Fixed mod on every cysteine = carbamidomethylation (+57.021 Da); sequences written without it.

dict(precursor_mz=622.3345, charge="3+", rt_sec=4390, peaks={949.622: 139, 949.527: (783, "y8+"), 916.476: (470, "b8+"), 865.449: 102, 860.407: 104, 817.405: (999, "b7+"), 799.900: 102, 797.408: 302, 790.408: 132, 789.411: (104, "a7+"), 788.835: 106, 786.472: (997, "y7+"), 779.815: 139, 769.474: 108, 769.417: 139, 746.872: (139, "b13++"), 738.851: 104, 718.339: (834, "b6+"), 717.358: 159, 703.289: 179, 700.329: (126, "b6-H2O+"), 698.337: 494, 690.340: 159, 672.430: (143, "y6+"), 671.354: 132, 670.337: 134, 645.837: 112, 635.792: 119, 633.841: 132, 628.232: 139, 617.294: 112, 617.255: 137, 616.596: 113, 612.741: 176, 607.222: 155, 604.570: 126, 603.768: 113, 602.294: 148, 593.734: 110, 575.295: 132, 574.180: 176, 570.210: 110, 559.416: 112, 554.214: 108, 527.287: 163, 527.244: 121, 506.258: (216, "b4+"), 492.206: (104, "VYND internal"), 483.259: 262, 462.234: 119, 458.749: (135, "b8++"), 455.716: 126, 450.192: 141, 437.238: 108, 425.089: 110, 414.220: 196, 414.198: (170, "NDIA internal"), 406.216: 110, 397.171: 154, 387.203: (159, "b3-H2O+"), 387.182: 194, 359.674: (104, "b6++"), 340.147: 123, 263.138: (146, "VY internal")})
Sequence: FKETPDVVYNDIALLK (prob. 90%)
Precursor error: -8.9 ppm; Observed mass: 1863.982 Da; Residues whose order the peaks leave open: F1-T4, P5-D6, D11-A13, L14-K16

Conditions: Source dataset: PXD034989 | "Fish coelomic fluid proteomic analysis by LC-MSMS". Enzyme used for proteolysis: trypsin. The measurements were made on timsTOF Pro.